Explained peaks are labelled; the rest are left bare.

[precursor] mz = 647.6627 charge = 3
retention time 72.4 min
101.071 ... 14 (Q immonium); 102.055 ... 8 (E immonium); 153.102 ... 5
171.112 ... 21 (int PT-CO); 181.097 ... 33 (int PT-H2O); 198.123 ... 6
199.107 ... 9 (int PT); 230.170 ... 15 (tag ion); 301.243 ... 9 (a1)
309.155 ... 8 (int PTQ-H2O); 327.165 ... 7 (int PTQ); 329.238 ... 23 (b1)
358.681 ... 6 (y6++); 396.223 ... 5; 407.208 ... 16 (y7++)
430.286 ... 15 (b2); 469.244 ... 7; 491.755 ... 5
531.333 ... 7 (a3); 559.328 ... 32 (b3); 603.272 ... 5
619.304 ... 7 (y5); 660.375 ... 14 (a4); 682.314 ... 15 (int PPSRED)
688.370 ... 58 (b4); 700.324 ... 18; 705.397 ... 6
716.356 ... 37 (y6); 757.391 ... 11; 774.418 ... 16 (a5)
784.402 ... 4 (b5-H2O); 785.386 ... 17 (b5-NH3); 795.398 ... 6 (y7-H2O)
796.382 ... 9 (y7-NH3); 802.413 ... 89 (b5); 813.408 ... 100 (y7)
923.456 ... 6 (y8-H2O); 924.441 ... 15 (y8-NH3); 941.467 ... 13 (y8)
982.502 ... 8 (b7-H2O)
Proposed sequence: (+229.16)-VTEENPTQPPSREDL (99%)
PTMs: a TMT 6/10/11-plex tag on the N-terminus | Monoisotopic mass: 1939.9690 Da | Share of listed intensity explained: 90% | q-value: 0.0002 | Precursor neutral mass: 1939.966 Da

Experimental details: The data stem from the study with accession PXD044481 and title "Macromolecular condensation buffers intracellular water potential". Material from Mus musculus was analysed. Experimental condition: material: primary lung fibroblasts; tmt channels: control, hypoosmotic, hyperosmotic, low temperature, high temperature (duplicates) mixed in one run. Digestion: trypsin. The spectra come from Q Exactive, and fragmentation was by HCD.